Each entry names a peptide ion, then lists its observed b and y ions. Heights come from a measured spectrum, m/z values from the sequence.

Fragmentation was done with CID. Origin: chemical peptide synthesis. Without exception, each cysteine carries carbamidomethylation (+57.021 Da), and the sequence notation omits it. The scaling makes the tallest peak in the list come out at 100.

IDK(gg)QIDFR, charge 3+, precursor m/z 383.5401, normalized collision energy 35
175.119 2 y1
219.111 5 y3++
229.118 16 b2
236.132 3 b3++
275.653 25 y4++
300.161 34 b4++
322.187 45 y2
339.682 10 y5++
356.703 33 b5++
414.217 18 b6++
437.214 100 y3
460.751 19 y6++
471.256 3 b3
487.751 4 b7++
518.265 38 y7++
550.298 35 y4
599.315 29 b4
678.357 1 y5
712.399 1 b5

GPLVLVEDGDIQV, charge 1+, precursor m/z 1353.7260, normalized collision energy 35
480.318 6 b5
579.386 17 b6
708.429 12 b7
775.347 7 y7
823.456 23 b8
874.415 6 y8
880.477 8 b9
987.499 5 y9
995.504 56 b10
1086.568 3 y10
1108.589 100 b11
1236.647 76 b12

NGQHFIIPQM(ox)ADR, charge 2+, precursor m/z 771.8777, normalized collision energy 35
300.130 1 b3
437.189 12 b4
508.218 2 y4
584.258 23 b5
591.790 2 b10++
622.316 28 y10++
627.308 2 b11++
636.277 17 y5
684.822 2 b12++
686.346 4 y11++
697.342 38 b6
714.856 5 y12++
733.330 100 y6
810.426 59 b7
846.414 40 y7
907.478 1 b8
959.498 36 y8
1035.537 2 b9
1106.566 27 y9
1243.625 8 y10
1368.636 5 b12

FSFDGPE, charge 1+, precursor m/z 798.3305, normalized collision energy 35
235.108 10 b2
245.113 42 y2
302.135 43 y3
382.176 2 b3
417.162 46 y4
497.203 100 b4
554.225 64 b5
564.230 95 y5
651.262 26 y6

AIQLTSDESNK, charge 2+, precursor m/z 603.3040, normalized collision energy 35
185.128 6 b2
261.156 5 y2
313.187 36 b3
348.188 10 y3
390.672 3 y7++
426.271 23 b4
447.214 5 y8++
477.230 12 y4
511.243 63 y9++
527.319 23 b5
567.786 6 y10++
592.257 17 y5
614.351 3 b6
679.289 63 y6
729.378 7 b7
780.337 100 y7
858.420 9 b8
893.421 59 y8
945.452 3 b9
1021.480 16 y9
1059.495 9 b10

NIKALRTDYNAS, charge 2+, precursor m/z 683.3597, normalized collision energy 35
228.134 1 b2
348.729 4 b6++
356.229 2 b3
399.253 1 b7++
427.266 7 b4
454.193 3 y4
456.767 9 b8++
538.298 12 b9++
540.350 8 b5
569.220 2 y5
569.796 17 y10++
595.320 77 b10++
626.338 5 y11++
630.838 100 b11++
670.268 1 y6
696.452 9 b6
797.499 3 b7
826.369 10 y7
912.526 24 b8
939.453 16 y8
1010.490 28 y9
1075.589 9 b9
1138.585 3 y10
1189.632 4 b10

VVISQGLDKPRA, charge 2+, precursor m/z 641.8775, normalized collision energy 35
199.144 6 b2
312.228 7 b3
343.209 31 y3
378.722 2 y7++
399.260 6 b4
442.751 6 y8++
471.304 81 y4
486.267 34 y9++
527.319 17 b5
542.809 100 y10++
584.340 22 b6
586.331 21 y5
592.343 18 y11++
597.354 54 b11++
697.424 6 b7
699.415 23 y6
756.436 45 y7
812.451 29 b8
884.495 13 y8
940.546 31 b9
971.527 39 y9
1037.599 1 b10
1084.611 23 y10

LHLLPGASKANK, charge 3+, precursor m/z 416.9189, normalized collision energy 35
147.113 1 y1
166.600 5 y3++
251.150 52 b2
274.164 4 y5++
338.193 2 y7++
351.719 2 b7++
364.234 14 b3
386.719 100 y8++
395.235 2 b8++
443.261 24 y9++
460.288 3 y4
477.318 7 b4
499.803 47 y10++
547.320 6 y5
551.822 5 b11++
568.333 5 y11++
618.357 2 y6
631.393 3 b6
675.378 4 y7
702.430 2 b7
772.431 15 y8

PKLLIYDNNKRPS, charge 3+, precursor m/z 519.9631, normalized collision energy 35
203.103 8 y2
226.155 15 b2
301.174 2 y5++
339.239 8 b3
358.196 14 y6++
359.204 5 y3
415.709 6 y7++
422.252 2 b7++
452.323 7 b4
479.274 2 b8++
487.299 8 y4
497.241 17 y8++
553.783 25 y9++
565.407 6 b5
600.343 1 b10++
601.342 4 y5
610.325 28 y10++
666.867 100 y11++
678.393 4 b11++
715.385 5 y6
726.920 3 b12++
728.471 2 b6
730.915 17 y12++
830.411 3 y7
843.497 4 b7
993.475 4 y8

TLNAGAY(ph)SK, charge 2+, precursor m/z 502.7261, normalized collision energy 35
215.139 28 b2
234.145 2 y2
329.182 10 b3
395.660 17 y7++
400.219 19 b4
452.202 4 y8++
457.241 3 b5
477.174 15 y3
528.278 3 b6
548.212 9 y4
605.233 55 y5
676.270 27 y6
771.307 2 b7
790.313 100 y7
858.339 1 b8

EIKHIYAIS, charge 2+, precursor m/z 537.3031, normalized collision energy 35
219.134 9 y2
290.171 2 y3
392.721 4 b6++
416.240 2 y7++
428.240 18 b7++
453.234 14 y4
472.782 11 y8++
484.782 100 b8++
508.288 4 b4
621.372 14 b5
703.377 5 y6
784.435 11 b6
831.472 7 y7
855.472 21 b7

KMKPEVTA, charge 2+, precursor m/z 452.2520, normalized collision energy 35
191.103 33 y2
243.149 5 b4++
260.143 12 b2
290.171 3 y3
357.204 14 b6++
388.238 23 b3
407.728 100 b7++
419.214 2 y4
516.266 30 y5
614.333 10 b5
644.361 23 y6
713.401 61 b6
775.402 76 y7
814.449 3 b7

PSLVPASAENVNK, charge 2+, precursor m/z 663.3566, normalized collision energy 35
298.176 12 b3
397.245 19 b4
465.238 3 y9++
474.267 1 y4
603.310 1 y5
652.366 1 b7
674.347 1 y6
761.379 2 y7
832.416 2 y8
852.446 1 b9
929.469 100 y9
1028.537 5 y10
1141.621 3 y11

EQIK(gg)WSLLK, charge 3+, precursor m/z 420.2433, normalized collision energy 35
130.602 8 y2++
147.113 8 y1
187.144 9 y3++
230.660 7 y4++
258.108 3 b2
260.197 15 y2
307.169 12 b4++
323.700 28 y5++
371.193 7 b3
373.281 31 y3
400.208 5 b5++
443.725 3 b6++
444.769 100 y6++
460.313 78 y4
500.267 3 b7++
501.311 24 y7++
556.809 6 b8++
565.340 3 y8++
613.330 2 b4
646.392 97 y5